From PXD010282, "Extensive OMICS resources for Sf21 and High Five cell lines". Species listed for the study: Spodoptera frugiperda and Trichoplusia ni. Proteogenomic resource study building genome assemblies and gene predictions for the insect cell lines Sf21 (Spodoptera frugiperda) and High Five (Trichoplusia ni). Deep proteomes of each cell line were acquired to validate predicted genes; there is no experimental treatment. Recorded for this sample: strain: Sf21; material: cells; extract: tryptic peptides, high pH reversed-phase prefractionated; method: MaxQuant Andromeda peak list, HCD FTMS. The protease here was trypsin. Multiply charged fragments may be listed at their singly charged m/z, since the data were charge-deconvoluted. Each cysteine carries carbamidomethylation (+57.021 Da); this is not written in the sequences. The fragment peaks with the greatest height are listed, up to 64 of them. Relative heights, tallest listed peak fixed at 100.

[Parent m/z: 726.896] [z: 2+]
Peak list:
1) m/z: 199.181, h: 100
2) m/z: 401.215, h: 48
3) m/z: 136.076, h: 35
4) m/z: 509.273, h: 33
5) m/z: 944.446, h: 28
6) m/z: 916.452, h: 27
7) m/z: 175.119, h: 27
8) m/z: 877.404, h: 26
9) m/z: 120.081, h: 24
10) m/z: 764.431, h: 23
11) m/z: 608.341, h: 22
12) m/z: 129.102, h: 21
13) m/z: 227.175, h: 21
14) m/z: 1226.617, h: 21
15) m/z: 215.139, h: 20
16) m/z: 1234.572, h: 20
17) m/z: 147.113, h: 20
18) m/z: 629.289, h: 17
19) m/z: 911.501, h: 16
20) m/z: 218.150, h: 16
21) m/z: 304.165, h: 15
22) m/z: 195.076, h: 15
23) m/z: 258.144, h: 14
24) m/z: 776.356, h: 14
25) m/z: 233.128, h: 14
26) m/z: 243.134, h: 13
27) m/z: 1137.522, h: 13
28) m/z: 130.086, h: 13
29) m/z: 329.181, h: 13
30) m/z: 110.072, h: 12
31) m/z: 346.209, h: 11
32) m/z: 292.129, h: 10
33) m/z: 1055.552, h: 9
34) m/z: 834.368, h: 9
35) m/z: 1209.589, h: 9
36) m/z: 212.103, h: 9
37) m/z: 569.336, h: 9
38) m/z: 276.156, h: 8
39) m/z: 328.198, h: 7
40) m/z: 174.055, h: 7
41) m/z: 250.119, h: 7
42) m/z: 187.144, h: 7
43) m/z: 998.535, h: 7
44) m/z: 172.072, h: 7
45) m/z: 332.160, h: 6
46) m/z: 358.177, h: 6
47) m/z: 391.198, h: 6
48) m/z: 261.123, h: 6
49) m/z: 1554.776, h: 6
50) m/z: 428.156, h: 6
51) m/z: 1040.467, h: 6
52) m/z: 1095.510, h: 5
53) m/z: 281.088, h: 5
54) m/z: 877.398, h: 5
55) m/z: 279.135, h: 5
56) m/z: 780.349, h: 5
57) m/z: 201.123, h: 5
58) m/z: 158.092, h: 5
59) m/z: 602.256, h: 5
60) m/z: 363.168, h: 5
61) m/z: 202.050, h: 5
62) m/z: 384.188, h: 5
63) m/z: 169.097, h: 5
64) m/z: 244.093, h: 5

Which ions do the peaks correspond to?
120.08 imm(F), 129.10 y1-H2O, 130.09 y1-NH3, 136.08 imm(Y), 147.11 y1, 172.07 int. GN, 199.18 a2, 201.12 y2-NH3, 218.15 y2, 227.18 b2, 292.13 int. YQ, 304.17 int. FGV, 328.20 y3-H2O, 329.18 y3-NH3, 346.21 y3, 363.17 int. YQA, 391.20 int. VYQ, 509.27 y4, 608.34 y5, 764.43 y7, 911.50 y8, 998.54 y9, 1055.55 y10, 1209.59 y12-NH3, 1226.62 y12

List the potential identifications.
LIGNGSFGVVYQAK (confidence 99%)

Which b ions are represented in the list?
b2.

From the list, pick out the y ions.
y1, y2, y3, y4, y5, y7, y8, y9, y10 and y12.

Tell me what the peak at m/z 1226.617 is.
The ion at m/z 1226.617 is y12, corresponding to the last 12 residues (GNGSFGVVYQAK), charge 1+.